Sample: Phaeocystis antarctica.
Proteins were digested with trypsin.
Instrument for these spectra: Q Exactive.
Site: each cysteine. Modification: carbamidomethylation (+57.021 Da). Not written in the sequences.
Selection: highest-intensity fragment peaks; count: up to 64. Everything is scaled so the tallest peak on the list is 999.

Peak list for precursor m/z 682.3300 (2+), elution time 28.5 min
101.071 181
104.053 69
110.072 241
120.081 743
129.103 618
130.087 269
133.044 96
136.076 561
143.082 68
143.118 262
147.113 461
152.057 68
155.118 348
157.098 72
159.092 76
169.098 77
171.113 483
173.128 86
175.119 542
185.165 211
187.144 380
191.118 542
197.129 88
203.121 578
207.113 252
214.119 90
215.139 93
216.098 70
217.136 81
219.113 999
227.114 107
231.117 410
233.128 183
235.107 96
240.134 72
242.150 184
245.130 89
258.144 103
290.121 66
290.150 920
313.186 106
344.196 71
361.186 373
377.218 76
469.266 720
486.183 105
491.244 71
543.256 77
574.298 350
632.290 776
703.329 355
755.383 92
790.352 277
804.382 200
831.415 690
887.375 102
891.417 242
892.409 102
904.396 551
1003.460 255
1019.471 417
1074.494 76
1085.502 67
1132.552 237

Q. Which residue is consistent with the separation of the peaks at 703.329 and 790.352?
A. Gap 87.023: serine (S), residue mass 87.032.

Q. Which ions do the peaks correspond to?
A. 147.113 y1 +K | 632.290 y6 | 703.329 y7 +A | 790.352 y8 +S | 904.396 y9 +N | 1003.460 y10 +V | 1074.494 y11 +A | 219.113 b2 +AF | 290.150 b3 +A | 361.186 b4 +A | 574.298 b6 +VN | 129.103 y1-H2O | 130.087 y1-NH3 | 887.375 y9-NH3 | 1085.502 b12-NH3 | 191.118 a2 | 143.082 internal-AA | 143.118 internal-AV-CO | 169.098 internal-AP | 171.113 internal-AV | 214.119 internal-VN | 242.150 internal-AAV | 486.183 internal-PSDAD | 120.081 Imm-F

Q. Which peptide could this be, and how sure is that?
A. AFAAVNSAPSDADK
ID confidence: 0.99

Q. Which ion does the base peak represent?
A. That's b2 at m/z 219.113, in other words the first 2 residues (AF), charge 1+.

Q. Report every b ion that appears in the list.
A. b2, b3, b4 and b6.